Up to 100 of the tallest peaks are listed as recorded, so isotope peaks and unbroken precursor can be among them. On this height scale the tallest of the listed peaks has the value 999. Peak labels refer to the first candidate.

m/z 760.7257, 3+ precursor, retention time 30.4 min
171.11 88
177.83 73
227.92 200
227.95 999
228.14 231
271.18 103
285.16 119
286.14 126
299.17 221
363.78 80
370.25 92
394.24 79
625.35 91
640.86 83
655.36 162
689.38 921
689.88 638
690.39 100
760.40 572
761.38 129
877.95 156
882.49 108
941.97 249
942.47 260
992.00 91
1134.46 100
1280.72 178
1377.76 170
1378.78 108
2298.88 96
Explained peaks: 882.49 y8, 1280.72 y12, 640.86 y12++, 1377.76 y13, 689.38 y13++, 941.97 y18++, 171.11 b2, 228.14 b3, 299.17 b4, 271.18 a4, 285.16 int. GGAV, 286.14 int. PST, 689.88 y13++ 13C, 690.39 y13++ 13C2, 942.47 y18++ 13C
Plausible peptides: {"LGGAVEDSSSPPSTLNLSGAHRK": "probable"}
Modified residues: none; Chemical formula: C95H158N30O35; Monoisotopic mass: 2279.1506 Da; Cleavages seen: 7 of 22; Protein: Caytaxin (Atcay, Q8BHE3); Residues: 37-59; Organism: Mus musculus; Precursor neutral mass: 2279.155 Da; Order taken from the database: L1-G2, E6-S10, P12-L15, N16-K23

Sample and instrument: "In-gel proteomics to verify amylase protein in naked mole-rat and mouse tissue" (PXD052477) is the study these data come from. The study's record names Mus musculus and Heterocephalus glaber. Digestion of the proteins employed trypsin. Spectra from Orbitrap Exploris 480, fragmentation method HCD.